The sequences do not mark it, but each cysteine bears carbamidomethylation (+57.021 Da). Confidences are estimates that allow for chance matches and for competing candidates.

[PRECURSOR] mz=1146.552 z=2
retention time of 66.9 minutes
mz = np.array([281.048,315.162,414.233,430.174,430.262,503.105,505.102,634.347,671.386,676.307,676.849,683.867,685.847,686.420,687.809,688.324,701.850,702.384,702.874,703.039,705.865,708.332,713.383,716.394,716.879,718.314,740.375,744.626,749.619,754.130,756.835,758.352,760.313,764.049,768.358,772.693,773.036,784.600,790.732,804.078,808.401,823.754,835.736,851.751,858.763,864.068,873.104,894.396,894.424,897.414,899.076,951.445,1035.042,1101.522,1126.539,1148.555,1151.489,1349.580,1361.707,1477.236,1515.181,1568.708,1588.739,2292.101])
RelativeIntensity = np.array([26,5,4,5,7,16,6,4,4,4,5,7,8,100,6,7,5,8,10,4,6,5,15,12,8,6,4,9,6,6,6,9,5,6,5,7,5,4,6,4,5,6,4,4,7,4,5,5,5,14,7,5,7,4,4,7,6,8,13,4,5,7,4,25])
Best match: SINVIGSESMAICNWEAPSVK
Chance of being right: 0.60
Assignments: y4 = 430.262, b3 = 315.162, b4 = 414.233, b7 = 671.386, precursor = 2292.101

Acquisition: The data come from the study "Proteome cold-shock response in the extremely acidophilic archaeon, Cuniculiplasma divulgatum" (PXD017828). In terms of species, the sample is from Cuniculiplasma divulgatum. Experimental condition: strain: S5 (JCM 30642T); material: cells; medium: modified DSMZ medium 88. The proteins underwent trypsin digestion.